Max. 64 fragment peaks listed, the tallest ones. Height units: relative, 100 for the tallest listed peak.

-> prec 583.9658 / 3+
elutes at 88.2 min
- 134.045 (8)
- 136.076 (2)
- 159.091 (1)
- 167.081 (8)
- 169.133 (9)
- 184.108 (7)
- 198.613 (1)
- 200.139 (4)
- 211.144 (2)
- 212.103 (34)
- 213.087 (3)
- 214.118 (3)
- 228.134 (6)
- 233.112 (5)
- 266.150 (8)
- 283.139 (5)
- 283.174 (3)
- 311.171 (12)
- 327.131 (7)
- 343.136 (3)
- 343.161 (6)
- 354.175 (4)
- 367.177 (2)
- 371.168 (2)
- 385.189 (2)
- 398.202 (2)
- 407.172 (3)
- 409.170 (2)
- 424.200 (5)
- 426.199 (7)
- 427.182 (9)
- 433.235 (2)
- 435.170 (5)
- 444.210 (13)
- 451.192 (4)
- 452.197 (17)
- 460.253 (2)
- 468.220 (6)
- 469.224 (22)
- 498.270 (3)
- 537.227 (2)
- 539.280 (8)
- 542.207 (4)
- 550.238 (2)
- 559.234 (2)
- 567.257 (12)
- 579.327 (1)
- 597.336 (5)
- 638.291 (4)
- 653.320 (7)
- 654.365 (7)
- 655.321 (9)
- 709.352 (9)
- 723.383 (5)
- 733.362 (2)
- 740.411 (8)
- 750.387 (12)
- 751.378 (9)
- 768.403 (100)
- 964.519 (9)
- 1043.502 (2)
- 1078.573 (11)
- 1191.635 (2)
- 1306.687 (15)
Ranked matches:
1. IPWTVGNPVNIDPNVD	almost certain
Molecular formula: C79H120N20O25
Mass error: +1.3 ppm
Explained intensity: 69%
Backbone bonds with an ion: 11 of 15
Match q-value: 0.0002
Source protein: Multicopper oxidase (SMACR_03042, A0A8S8ZTW7)
Observed mass: 1748.876 Da
Peptide ends: one end was not made by the enzyme
Residues whose order the peaks leave open: I1-P2, W3-T4, P8-V9, P13-N14
Explained peaks: y1+ = 134.045, imm(W) = 159.091, int. NP-CO = 184.108, int. NI-CO = 200.139, b2+ = 211.144, int. NP = 212.103, int. DP = 213.087, int. VN = 214.118, int. NI = 228.134, y2+ = 233.112, int. NPV = 311.171, int. DPN = 327.131, int. NID = 343.161, int. PWT-H2O = 367.177, int. PWT = 385.189, y4-H2O+ = 426.199, y4-NH3+ = 427.182, y4+ = 444.210, b4+ = 498.270, int. PVNID = 539.280, y5-NH3+ = 542.207, y5+ = 559.234, b5-H2O+ = 579.327, b5+ = 597.336, b6+ = 654.365, int. PWTVGN = 655.321, a7+ = 740.411, b7-H2O+ = 750.387, b7-NH3+ = 751.378, b7+ = 768.403, b9+ = 964.519, b10+ = 1078.573, b11+ = 1191.635, b12+ = 1306.687

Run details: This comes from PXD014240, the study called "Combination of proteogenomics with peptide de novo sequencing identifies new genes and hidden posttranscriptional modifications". The sample derives from Sordaria macrospora. The protease used was trypsin.